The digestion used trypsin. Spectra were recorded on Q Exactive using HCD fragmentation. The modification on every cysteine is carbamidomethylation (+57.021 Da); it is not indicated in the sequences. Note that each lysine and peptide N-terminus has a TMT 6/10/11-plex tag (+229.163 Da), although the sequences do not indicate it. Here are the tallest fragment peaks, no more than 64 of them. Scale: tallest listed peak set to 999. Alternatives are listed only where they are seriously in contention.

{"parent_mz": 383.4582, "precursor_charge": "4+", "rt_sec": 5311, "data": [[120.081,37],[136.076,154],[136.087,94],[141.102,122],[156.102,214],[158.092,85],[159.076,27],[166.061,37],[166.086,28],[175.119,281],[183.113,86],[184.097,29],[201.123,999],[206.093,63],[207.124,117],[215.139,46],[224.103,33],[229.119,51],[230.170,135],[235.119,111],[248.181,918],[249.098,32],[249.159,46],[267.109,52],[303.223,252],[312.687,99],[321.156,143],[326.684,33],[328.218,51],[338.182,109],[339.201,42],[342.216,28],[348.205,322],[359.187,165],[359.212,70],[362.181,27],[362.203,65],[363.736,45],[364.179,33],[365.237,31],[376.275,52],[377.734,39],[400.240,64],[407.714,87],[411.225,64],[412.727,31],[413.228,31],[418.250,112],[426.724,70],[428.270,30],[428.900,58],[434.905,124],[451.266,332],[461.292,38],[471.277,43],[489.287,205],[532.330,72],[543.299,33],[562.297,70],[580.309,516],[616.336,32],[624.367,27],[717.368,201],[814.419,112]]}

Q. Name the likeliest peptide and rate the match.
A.
#1 DIASTPHELYR	99%

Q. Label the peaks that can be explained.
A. {"580.309": "y4", "451.266": "y3", "175.119": "y1", "717.368": "y5", "359.187": "y5^2+", "136.076": "Y immonium", "321.156": "y2-17", "230.170": "tag ion", "814.419": "y6", "338.182": "y2", "407.714": "y6^2+", "158.092": "y1-17", "562.297": "y4-18"}